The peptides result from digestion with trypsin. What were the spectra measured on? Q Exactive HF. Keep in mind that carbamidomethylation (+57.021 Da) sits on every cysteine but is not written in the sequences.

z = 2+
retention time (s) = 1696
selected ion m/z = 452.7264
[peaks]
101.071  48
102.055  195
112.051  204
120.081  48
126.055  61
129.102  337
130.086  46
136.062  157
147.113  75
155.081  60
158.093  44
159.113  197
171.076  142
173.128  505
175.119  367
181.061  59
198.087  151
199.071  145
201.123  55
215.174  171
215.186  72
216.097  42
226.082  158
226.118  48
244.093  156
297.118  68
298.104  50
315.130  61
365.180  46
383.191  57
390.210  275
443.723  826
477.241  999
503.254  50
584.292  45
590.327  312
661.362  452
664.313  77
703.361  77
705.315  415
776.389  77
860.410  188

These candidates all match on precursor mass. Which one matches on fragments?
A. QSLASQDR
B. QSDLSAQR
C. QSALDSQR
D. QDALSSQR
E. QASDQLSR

Best fit: D

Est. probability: 99%
Fragment assignments:
| m/z | ion |
|---|---|
| 175.119 | y1+ |
| 390.210 | y3+ |
| 477.241 | y4+ |
| 590.327 | y5+ |
| 661.362 | y6+ |
| 776.389 | y7+ |
| 244.093 | b2+ |
| 315.130 | b3+ |
| 158.093 | y1-NH3+ |
| 226.082 | b2-H2O+ |
| 297.118 | b3-H2O+ |
| 298.104 | b3-NH3+ |
| 101.071 | a1+ |
| 216.097 | a2+ |
| 443.723 | p-H2O++ |
| 173.128 | int LS-CO |
| 201.123 | int LS |